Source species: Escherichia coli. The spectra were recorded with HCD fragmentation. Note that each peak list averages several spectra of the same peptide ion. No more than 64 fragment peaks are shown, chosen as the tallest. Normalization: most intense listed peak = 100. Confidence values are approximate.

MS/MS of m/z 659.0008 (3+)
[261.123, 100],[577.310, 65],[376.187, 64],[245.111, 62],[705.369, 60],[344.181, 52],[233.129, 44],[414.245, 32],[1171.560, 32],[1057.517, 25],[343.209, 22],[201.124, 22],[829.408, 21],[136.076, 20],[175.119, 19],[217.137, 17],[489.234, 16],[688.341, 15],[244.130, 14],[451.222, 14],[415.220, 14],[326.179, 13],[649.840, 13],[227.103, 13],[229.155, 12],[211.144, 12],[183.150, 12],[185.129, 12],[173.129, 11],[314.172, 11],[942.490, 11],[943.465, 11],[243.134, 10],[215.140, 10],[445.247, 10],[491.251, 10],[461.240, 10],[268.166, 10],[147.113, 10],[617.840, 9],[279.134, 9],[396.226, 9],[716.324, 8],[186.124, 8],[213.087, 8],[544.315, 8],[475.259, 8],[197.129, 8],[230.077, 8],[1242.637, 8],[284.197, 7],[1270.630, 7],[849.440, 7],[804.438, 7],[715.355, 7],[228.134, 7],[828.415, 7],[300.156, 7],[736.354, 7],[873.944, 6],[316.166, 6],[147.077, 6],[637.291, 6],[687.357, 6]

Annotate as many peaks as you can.
175.119 y1; 343.209 y3; 414.245 y4; 577.310 y5; 705.369 y6; 804.438 y7; 873.944 y15(2+); 716.324 b6; 829.408 b7; 942.490 b8; 1057.517 b9; 1171.560 b10; 1270.630 b11; 326.179 y3-NH3; 688.341 y6-NH3; 201.124 a2; 1242.637 a11; 136.076 imm. Y

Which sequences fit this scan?
VEDTRDLLDNVQYAPAR (confidence 99%)

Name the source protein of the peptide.
DNA polymerase III subunit tau (dnaX, P06710), residues 101 to 117.

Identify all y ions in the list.
y1, y3, y4, y5, y6, y7 and y15.

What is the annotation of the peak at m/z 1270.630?
m/z 1270.630 is assigned as b11, that is, the first 11 residues (VEDTRDLLDNV), charge 1+.